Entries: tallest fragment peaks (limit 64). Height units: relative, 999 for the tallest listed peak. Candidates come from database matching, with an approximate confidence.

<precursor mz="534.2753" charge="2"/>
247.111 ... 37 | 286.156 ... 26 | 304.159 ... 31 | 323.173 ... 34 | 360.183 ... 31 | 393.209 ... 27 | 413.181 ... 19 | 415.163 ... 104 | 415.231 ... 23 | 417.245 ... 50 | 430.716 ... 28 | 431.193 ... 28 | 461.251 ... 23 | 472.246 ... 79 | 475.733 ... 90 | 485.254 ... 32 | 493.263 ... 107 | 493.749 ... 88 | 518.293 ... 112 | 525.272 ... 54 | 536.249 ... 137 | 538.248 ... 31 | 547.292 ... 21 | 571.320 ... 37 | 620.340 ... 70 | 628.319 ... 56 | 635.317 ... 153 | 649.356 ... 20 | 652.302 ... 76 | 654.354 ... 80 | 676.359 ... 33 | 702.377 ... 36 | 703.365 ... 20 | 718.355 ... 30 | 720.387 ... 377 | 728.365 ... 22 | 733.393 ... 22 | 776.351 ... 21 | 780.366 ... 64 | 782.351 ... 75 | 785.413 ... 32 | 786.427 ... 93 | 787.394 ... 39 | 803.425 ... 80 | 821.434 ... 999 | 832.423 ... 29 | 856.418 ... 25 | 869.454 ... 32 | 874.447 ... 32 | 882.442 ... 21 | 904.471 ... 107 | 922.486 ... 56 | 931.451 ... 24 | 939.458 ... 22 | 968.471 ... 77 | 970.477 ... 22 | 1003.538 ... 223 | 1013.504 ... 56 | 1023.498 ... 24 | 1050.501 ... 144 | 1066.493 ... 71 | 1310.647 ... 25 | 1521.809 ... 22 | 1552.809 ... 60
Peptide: VM[+15.9949]TTTTLER
Chance of being right: 99%
Elemental formula: C43H78N12O17S; Mass error: +3.0 ppm; Explained intensity: 44%; Source protein: Eukaryotic translation initiation factor 2 subunit 1 (Eif2s1, Q6ZWX6); Location: 236-244; Species: Mus musculus; Order taken from the database: E8-R9
Matched peaks:
304.16,y2
417.25,y3
518.29,y4
720.39,y6
821.43,y7
968.47,y8
247.11,b2
702.38,y6-H2O
703.37,y6-NH3
803.43,y7-H2O
904.47,y8-CH4SO
475.73,y8-H2O 2+
431.19,b4-H2O
525.27,prec-H2O 2+

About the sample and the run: The sample originates from Mus musculus. Proteins were subjected to digestion with trypsin. Mass spectrometer used: timsTOF Pro. Charge deconvolution was applied to those fragments whose charge was readable.